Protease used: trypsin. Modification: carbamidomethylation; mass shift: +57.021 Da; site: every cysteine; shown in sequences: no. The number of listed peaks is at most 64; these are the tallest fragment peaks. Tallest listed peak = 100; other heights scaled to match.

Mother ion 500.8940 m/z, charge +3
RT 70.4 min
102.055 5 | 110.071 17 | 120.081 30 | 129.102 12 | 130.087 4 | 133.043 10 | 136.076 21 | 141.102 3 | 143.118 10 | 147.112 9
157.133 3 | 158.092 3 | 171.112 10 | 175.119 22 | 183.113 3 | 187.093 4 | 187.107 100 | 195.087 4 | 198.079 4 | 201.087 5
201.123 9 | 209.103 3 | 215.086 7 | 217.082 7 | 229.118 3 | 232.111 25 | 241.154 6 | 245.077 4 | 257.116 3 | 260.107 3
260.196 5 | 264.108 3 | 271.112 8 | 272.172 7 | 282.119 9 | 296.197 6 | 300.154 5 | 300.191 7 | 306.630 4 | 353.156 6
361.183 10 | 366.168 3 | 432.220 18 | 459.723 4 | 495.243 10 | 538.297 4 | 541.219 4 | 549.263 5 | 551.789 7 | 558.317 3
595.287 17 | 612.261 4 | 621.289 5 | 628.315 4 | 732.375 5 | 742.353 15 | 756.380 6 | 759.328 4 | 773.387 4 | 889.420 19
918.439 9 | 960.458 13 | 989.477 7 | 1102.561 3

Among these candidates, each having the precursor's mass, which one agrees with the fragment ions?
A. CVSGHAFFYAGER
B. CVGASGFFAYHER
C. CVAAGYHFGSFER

A. Matches (b and y ions) = 15 for A, 3 for B and 6 for C.

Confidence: 99%
Annotated peaks: 175.119 -> y1, 361.183 -> y3, 432.220 -> y4, 595.287 -> y5, 742.353 -> y6, 889.420 -> y7, 960.458 -> y8, 549.263 -> y9++, 621.289 -> y11++, 260.107 -> b2, 541.219 -> b5, 271.112 -> b5++, 612.261 -> b6, 306.630 -> b6++, 759.328 -> b7, 158.092 -> y1-NH3, 133.043 -> a1, 232.111 -> a2, 187.107 -> int(VS), 195.087 -> int(GH), 209.103 -> int(HA), 264.108 -> int(SGH-H2O), 282.119 -> int(SGH), 353.156 -> int(SGHA), 102.055 -> Imm-E, 110.071 -> Imm-H, 120.081 -> Imm-F, 136.076 -> Imm-Y
Likely interfering peptide: VAEVLAGEGHLYSR [z=3] - 171.112 -> b2, 300.154 -> b3, 538.297 -> y4, 732.375 -> y6, 918.439 -> y8, 989.477 -> y9, 1102.561 -> y10